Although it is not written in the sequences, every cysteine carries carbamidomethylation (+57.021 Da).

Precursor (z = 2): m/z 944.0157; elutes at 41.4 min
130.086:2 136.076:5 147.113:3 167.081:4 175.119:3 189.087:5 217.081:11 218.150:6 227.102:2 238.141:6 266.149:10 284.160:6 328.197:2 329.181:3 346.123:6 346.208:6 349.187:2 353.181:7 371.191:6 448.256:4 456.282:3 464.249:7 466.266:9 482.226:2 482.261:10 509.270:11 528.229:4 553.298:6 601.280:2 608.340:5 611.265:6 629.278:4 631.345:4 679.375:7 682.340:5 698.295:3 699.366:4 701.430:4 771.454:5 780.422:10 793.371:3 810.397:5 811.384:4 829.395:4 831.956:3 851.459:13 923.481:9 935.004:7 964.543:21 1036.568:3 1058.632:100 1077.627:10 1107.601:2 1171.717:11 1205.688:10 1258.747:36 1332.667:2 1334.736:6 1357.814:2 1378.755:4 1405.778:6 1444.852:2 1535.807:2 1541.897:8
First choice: [-17.0265]-QLKEAEQILATAVYQAK (secure)
Elemental formula: C85H139N21O27 | Theoretical neutral mass: 1886.0149 Da | Error: +1.0 ppm | Bond coverage: 14 of 16 | Organism: Homo sapiens | Measured neutral mass: 1886.017 Da | Order not fixed by the main ion series: Q1-L2, K3-E4
Identified fragments: 964.543 = y9 | 851.459 = y8 | 509.270 = y4 | 482.261 = b4 | 780.422 = y7 | 1205.688 = y11 | 1077.627 = y10 | 923.481 = b8 | 935.004 = parent-18^2 | 353.181 = internal EQI-18 | 464.249 = b4-18 | 679.375 = y6 | 1405.778 = y13 | 346.208 = y3 | 1334.736 = y12 | 371.191 = internal EQI | 553.298 = b5 | 218.150 = y2 | 682.340 = b6 | 136.076 = immonium Y | 810.397 = b7 | 608.340 = y5 | 631.345 = b12-18^2 | 1378.755 = b13 | 1036.568 = b9 | 793.371 = b7-17 | 329.181 = y3-17 | 147.113 = y1 | 831.956 = y15^2 | 130.086 = y1-17 | 328.197 = y3-18 | 1107.601 = b10

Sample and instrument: The analysed material came from Homo sapiens. Digestion protease: trypsin. Fragmentation technique: HCD.